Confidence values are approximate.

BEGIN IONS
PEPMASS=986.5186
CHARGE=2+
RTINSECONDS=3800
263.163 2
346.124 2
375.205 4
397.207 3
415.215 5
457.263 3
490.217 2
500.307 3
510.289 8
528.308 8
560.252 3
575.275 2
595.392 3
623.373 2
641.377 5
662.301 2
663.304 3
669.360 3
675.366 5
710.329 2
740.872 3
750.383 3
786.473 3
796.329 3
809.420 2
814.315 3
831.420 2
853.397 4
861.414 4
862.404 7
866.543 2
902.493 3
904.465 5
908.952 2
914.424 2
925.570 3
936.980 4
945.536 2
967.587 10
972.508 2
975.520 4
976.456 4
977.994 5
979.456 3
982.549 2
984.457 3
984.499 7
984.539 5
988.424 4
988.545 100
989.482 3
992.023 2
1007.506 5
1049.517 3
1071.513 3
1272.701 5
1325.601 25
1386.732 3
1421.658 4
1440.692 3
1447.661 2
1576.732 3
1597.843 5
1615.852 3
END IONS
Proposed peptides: {"VPSPSSLSPLPAFSMVKPM": 0.35}
Precursor neutral mass: 1971.023 Da
Annotated peaks:
- y3 +KPM, 375.205
- y9, 1007.506
- y18²⁺, 936.980
- b16, 1597.843
- y9-H2O, 989.482
- parent-NH3²⁺, 977.994

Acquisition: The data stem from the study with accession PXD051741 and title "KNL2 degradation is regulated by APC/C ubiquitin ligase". The biological source of the sample is Arabidopsis thaliana. Recorded for this sample: extract: IgG bead affinity purification, in-gel tryptic digest. Digested with trypsin. Spectra were acquired on maXis.